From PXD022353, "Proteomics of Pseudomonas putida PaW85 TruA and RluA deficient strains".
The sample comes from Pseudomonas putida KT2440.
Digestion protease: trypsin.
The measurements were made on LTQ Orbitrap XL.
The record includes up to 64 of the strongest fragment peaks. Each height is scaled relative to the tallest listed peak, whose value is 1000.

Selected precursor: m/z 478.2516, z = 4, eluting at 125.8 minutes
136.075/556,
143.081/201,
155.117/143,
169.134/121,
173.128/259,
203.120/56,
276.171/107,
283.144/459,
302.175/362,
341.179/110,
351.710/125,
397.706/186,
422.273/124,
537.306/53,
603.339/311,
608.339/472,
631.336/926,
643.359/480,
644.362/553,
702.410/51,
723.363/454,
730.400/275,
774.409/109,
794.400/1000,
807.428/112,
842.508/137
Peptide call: VMRPFVEGSIADADFKK
Match probability: 90%
Modifications: none
Molecular formula: C86H136N22O25S
Explained intensity: 52%
Bond coverage: 7 of 16
Interpreted peaks: 422.27 = y3, 537.31 = y4, 608.34 = y5, 723.36 = y6, 794.40 = y7, 397.71 = y7^2+, 631.34 = b5, 730.40 = b6, 203.12 = a2, 603.34 = a5, 702.41 = a6, 276.17 = int. FK